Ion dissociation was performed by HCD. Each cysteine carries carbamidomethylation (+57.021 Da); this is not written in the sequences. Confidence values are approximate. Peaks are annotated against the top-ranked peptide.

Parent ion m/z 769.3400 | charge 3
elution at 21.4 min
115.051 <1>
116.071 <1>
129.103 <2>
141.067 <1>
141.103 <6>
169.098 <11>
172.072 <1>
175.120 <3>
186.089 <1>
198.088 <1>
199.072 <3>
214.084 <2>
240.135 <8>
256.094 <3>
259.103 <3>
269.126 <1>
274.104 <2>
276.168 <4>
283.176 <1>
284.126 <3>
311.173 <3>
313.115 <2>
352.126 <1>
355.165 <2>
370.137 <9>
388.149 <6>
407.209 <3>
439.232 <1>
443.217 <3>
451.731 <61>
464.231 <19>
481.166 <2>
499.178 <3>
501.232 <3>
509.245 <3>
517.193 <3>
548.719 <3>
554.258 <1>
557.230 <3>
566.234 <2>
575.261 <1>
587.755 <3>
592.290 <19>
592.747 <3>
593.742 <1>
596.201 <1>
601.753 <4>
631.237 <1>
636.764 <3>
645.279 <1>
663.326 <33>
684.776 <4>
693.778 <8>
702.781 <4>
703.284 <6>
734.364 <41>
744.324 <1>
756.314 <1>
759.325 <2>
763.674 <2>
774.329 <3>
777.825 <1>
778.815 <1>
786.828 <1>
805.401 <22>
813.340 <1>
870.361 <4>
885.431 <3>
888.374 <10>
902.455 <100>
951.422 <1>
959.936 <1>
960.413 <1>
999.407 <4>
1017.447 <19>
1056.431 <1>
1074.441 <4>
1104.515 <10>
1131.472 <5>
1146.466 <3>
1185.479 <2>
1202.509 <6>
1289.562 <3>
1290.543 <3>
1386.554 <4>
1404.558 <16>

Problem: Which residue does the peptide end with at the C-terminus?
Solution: Arginine (R).

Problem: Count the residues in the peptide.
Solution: 24 residues in total.

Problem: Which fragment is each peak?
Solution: {"y1 +R": 175.120, "y2 +T": 276.168, "y3 +M": 407.209, "y4 +G": 464.231, "y5 +Q": 592.290, "y6 +A": 663.326, "y7 +A": 734.364, "y8 +A": 805.401, "y9 +P": 902.455, "y9(2+)": 451.731, "y10(2+) +D": 509.245, "y11 +S": 1104.515, "y19(2+)": 959.936, "b2 +GG": 115.051, "b3 +G": 172.072, "b4 +S": 259.103, "b5 +E": 388.149, "b6 +E": 517.193, "b7 +N": 631.237, "b8 +K": 759.325, "b9 +E": 888.374, "b11 +EG": 1074.441, "b12(2+) +G": 566.234, "b13 +A": 1202.509, "b13(2+)": 601.753, "b15 +SD": 1404.558, "b15(2+)": 702.781, "b17(2+) +PA": 786.828, "y5-NH3": 575.261, "y9-NH3": 885.431, "y9-NH3(2+)": 443.217, "y19-NH3(2+)": 951.422, "b5-H2O": 370.137, "b6-H2O": 499.178, "b9-H2O": 870.361, "b10-H2O": 999.407, "b11-H2O": 1056.431, "b12-H2O(2+)": 557.230, "b13-NH3": 1185.479, "b13-H2O(2+)": 592.747, "b15-H2O": 1386.554, "b15-H2O(2+)": 693.778, "b17-H2O(2+)": 777.825, "b18-H2O(2+)": 813.340, "internal PA-CO": 141.103, "internal PA": 169.098, "internal QG": 186.089, "internal PAA": 240.135, "internal GSE-H2O": 256.094, "internal GSE": 274.104, "internal DPA": 284.126, "internal PAAA": 311.173, "internal DPAA": 355.165, "internal PAAAQ": 439.232, "internal EENK": 501.232, "b15(2+) iso1": 703.284}

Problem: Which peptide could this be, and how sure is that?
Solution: GGGSEENKEEGGASDPAAAQGMTR [confident, 99%]

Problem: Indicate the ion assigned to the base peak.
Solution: The ion observed at m/z 902.455 is y9. It represents the last 9 residues (PAAAQGMTR), charge 1+.

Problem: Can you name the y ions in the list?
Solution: y1, y2, y3, y4, y5, y6, y7, y8, y9, y10, y11 and y19.

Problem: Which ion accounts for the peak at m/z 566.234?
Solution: The signal at m/z 566.234 corresponds to b12(2+), namely the first 12 residues (GGGSEENKEEGG), charge 2+.